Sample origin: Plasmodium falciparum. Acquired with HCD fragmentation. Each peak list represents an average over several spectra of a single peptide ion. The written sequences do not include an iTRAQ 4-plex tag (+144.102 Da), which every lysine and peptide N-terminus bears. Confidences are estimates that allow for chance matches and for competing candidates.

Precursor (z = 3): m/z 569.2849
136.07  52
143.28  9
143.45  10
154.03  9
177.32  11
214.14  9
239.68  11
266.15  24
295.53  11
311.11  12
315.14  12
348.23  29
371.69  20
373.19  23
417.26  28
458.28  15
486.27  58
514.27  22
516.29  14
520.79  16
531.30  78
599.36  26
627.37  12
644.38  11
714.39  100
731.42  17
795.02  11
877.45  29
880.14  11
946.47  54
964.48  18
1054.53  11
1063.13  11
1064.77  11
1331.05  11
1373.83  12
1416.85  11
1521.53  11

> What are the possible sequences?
{"NNILDYSLNS(ph)GK": 0.99}

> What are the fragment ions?
y2 at 348.23, y4^2 at 315.14, y5^2 at 371.69, b2 at 373.19, b3 at 486.27, b4 at 599.36, b5 at 714.39, b6 at 877.45, b7 at 964.48, y3-H3PO4 at 417.26, y4-H3PO4 at 531.30, y4-H3PO4^2 at 266.15, y5-H3PO4 at 644.38, y6-H3PO4 at 731.42, b7-H2O at 946.47, a3 at 458.28, immonium Y at 136.07

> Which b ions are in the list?
b2, b3, b4, b5, b6 and b7.